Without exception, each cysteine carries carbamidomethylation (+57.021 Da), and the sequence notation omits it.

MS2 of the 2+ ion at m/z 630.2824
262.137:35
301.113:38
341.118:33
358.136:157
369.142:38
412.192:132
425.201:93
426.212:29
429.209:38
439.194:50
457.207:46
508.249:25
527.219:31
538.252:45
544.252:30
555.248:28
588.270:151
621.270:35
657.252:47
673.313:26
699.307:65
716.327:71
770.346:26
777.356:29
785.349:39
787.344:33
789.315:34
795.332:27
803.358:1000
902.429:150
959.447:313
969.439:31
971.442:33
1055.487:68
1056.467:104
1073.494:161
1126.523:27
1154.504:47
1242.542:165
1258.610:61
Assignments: y2 262.14; b3 301.11; b4 358.14; y3 425.20; a5 429.21; b5-18 439.19; b5 457.21; b6-17 527.22; y4 588.27; parent-18^2 621.27; y5-17 699.31; y5 716.33; y6-18 785.35; y6 803.36; y7 902.43; y8 959.45; y9-18 1055.49; y9-17 1056.47; y9 1073.49; y10-18 1126.52
Proposed sequence: DANGVSQYYDK
Match confidence: firm
Precursor error: +2.9 ppm
Matched intensity: 74%
Cleavages seen: 8 of 10
From protein: SusC-like TonB-dependent receptor (Fjoh_3127, A5FF77)
Neutral mass: 1258.550 Da

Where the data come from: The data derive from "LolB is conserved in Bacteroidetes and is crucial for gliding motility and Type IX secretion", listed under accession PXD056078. Sample origin: Flavobacterium johnsoniae. Protease for the digest: trypsin. Analysis was carried out on timsTOF Pro.